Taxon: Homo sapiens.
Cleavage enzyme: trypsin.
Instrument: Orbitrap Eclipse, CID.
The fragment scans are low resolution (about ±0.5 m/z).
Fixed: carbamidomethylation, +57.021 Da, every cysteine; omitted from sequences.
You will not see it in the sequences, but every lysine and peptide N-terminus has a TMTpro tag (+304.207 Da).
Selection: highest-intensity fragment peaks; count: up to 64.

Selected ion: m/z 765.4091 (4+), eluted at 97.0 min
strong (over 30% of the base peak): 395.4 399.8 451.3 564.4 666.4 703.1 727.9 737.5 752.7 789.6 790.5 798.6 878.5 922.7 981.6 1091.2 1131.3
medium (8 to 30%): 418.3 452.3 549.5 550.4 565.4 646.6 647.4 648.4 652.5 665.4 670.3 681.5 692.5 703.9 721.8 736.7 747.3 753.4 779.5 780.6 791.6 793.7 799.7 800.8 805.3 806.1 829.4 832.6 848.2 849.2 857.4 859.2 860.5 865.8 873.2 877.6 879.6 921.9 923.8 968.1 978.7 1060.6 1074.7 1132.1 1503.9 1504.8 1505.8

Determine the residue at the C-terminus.
Lysine, i.e. K.

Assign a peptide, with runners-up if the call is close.
DFVLVPQMSQHMEDWIPHLK 99%

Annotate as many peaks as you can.
399.8 is y4 2+, 451.3 is y1, 452.3 is y1 M+1, 549.5 is y6 2+, 564.4 is y2, 565.4 is y2 M+1, 666.4 is b3, 727.9 is y15 3+, 779.5 is b4, 798.6 is y4, 799.7 is y4 M+1, 805.3 is y10 2+, 860.5 is b5-H2O or y11-H2O 2+, 878.5 is b5, 879.6 is b5 M+1, 978.7 is y13 2+, 981.6 is b14 2+, 1074.7 is b15 2+, 1091.2 is y15 2+, 1131.3 is b16 2+

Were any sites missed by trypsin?
The peptide contains none.